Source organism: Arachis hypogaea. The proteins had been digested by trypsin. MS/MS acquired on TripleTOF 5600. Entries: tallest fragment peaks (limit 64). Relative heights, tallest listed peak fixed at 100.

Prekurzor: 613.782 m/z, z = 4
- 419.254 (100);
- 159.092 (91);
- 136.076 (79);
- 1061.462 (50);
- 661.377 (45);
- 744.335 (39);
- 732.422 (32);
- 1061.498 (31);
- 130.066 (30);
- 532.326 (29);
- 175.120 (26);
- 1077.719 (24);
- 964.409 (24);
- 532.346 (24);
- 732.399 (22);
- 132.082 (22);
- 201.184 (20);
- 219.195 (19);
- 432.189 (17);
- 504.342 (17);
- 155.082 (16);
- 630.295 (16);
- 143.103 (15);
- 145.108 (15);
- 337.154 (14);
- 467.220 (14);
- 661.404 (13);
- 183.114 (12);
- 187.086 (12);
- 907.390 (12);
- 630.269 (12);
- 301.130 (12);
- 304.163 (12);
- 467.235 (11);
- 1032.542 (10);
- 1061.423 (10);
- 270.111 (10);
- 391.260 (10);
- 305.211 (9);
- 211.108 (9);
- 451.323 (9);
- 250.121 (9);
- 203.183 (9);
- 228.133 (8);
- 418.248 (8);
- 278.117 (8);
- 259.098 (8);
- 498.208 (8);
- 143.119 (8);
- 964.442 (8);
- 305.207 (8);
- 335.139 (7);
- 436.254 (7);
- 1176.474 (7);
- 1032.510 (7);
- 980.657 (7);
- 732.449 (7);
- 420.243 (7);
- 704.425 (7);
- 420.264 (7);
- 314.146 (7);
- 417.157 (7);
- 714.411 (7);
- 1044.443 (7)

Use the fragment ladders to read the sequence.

The neutral mass is 2451.099 Da for the 4+ precursor at m/z 613.782.

We read the y series from the C-terminus, starting from water plus a proton (19.018):
y1 175.120: +156.102 = R
y2 304.163: +129.043 = E
y3 467.220: +163.057 = Y
y4 630.295: +163.075 = Y
y5 744.335: +114.040 = N
y6 907.390: +163.055 = Y
y7 964.409: +57.019 = G
y8 1061.462: +97.053 = P
y9 1176.474: +115.012 = D
End of the y ladder to MH+: 1275.63 = a gap that this step does not resolve

b-ion series, N-terminus onward, starting at 1.007 (a proton):
b1 419.254: +418.247 = N with the terminal +304.21
b2 532.346: +113.092 = L/I
b3 661.377: +129.031 = E
b4 732.422: +71.045 = A
b ion 1032.542: +300.120 = a gap that fits H + Y, or N + W (order open)

Given the precursor mass, the b ion at 1032.542 and the y ion at 1176.474 break bonds that are 244.10 apart: a gap that fits M(+15.99) + P (order open)

The steps fix (itraq8)-NLEA<gap 300.120><gap 244.10>DPGYNYYER, where a mass stands for residues that they leave open. Read L as L or I.

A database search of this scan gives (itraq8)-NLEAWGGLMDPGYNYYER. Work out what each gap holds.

WGG accounts for the 300.120 gap (calc. 300.122).
LM accounts for the 244.10 gap (calc. 244.125).
The whole peptide comes to 2451.147 Da, against 2451.099 measured.

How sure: 0.99
Assigned peaks:
- Y immonium, 136.08
- internal PG, 155.08
- W immonium, 159.09
- y1, 175.12
- internal GGL, 228.13
- internal WGG, 301.13
- y2, 304.16
- cleaved tag, 305.21
- a1, 391.26
- b1, 419.25
- internal PGYN, 432.19
- y3, 467.22
- a2, 504.34
- b2, 532.35
- y4, 630.30
- b3, 661.38
- a4, 704.43
- b4-H2O, 714.41
- b4, 732.42
- y5, 744.34
- y6, 907.39
- y7, 964.41
- b7, 1032.54
- y8-NH3, 1044.44
- y8, 1061.46
- y9, 1176.47